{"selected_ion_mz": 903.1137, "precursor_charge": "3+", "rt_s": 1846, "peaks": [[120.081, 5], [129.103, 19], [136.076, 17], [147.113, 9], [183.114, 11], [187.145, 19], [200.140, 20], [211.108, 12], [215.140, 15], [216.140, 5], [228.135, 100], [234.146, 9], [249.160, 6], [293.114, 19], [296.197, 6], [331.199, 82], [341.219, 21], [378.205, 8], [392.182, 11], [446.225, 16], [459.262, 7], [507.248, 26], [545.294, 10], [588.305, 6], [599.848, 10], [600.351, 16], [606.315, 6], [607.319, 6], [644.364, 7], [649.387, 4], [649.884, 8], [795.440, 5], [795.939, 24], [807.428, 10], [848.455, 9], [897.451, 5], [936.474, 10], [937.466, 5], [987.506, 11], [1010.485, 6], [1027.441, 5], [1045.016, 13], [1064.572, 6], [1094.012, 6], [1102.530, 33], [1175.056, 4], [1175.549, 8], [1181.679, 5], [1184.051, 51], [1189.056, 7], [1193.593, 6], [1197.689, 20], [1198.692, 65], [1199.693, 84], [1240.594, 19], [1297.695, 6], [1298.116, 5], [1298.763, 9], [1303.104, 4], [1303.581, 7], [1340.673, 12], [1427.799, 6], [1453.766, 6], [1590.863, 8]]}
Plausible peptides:
#1 LNIYDDYDNKIFEKEYVVDPSK (firm)
Mods: none
Share of listed intensity explained: 58%
Backbone bonds with an ion: 18 of 21
Observed mass: 2706.319 Da
Residues the ladder does not order: L1-N2, Y7-D8, N9-K10
Fragment matches:
m/z 120.08: F immonium
m/z 129.10: y1-18
m/z 136.08: Y immonium
m/z 147.11: y1
m/z 200.14: a2
m/z 211.11: b2-17
m/z 228.14: b2
m/z 234.15: y2
m/z 293.11: int(EY)
m/z 331.20: y3
m/z 341.22: b3
m/z 392.18: int(IYD)
m/z 446.23: y4
m/z 545.29: y5
m/z 588.31: y10-18(2+)
m/z 644.36: y6
m/z 807.43: y7
m/z 848.46: y14(2+)
m/z 897.45: p-17(3+)
m/z 936.47: y8
m/z 987.51: y16(2+)
m/z 1045.02: y17(2+)
m/z 1064.57: y9
m/z 1094.01: y18-17(2+)
m/z 1102.53: y18(2+)
m/z 1175.06: y19-18(2+)
m/z 1175.55: y19-17(2+)
m/z 1184.05: y19(2+)
m/z 1189.06: b19(2+)
m/z 1193.59: y10
m/z 1240.59: y20(2+)
m/z 1340.67: y11
m/z 1453.77: y12
Likely interfering peptide: TIYEVPLNLEKEGLGK [z=2] - b2 215.14, b3 378.21, b4 507.25, b5 606.32, y11 1197.69

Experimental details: The study's record names Nitratidesulfovibrio vulgaris str. Hildenborough and Methanococcus maripaludis S2. Recorded for this sample: treatment: monoculture; material: whole cells; medium: CCMA medium, anaerobic, 37 °C; time: stationary phase. The digest was prepared with trypsin. Mass spectrometer Orbitrap Exploris 480, fragmentation HCD.